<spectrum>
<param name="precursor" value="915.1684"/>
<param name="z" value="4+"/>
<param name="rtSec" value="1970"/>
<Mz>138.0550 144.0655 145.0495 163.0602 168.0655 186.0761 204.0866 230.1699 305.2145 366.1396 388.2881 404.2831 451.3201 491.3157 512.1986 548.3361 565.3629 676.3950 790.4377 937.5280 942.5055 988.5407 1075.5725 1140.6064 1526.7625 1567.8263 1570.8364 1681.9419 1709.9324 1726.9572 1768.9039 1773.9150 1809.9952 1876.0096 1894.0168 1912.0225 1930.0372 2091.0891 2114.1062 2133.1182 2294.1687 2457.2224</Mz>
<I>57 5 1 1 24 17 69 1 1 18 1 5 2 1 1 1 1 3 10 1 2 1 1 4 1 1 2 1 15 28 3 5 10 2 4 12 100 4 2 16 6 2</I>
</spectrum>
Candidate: [+304.2071]-VSGQNPTSSN[+1930.6923]K[+304.2071] - probable, 90%
Formula: C134[13C]14H247N21[15N]4O79 | Calculated monoisotopic mass: 3656.6430 Da | Mass error: +0.4 ppm | Explained intensity: 82% | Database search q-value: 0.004 | Organism: Rattus norvegicus | Measured neutral mass: 3656.644 Da
Peak assignments: Y1+ at 1930.04 | HexNAc oxonium at 204.09 | HexNAc fragment oxonium at 138.06 | Y0+ at 1726.96 | HexNAc-2H2O oxonium at 168.07 | HexHexNAc oxonium at 366.14 | HexNAc-H2O oxonium at 186.08 | Y2+ at 2133.12 | b5+ at 790.44 | HexNAc fragment oxonium at 144.07 | b1+ at 404.28 | b4+ at 676.40 | Y4+ at 2457.22 | y1+ at 451.32 | HexHexNAcFuc oxonium at 512.20 | intact tag at 305.21 | b7+ at 988.54 | b2+ at 491.32 | b3+ at 548.34 | y6+ at 937.53 | y2+ at 565.36 | b8+ at 1075.57

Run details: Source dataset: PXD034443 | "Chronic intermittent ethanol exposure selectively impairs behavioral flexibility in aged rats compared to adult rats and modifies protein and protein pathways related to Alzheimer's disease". Sample species: Rattus norvegicus. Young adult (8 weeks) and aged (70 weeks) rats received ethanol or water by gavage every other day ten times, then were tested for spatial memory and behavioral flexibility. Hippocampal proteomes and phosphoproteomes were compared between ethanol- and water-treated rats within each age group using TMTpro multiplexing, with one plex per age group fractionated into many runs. Recorded for this sample: material: hippocampus; time: young adult (8 weeks old at start); tmt mix: ethanol gavage and water gavage rats; fraction: 1. Protease used: trypsin. Data were collected on Q Exactive HF.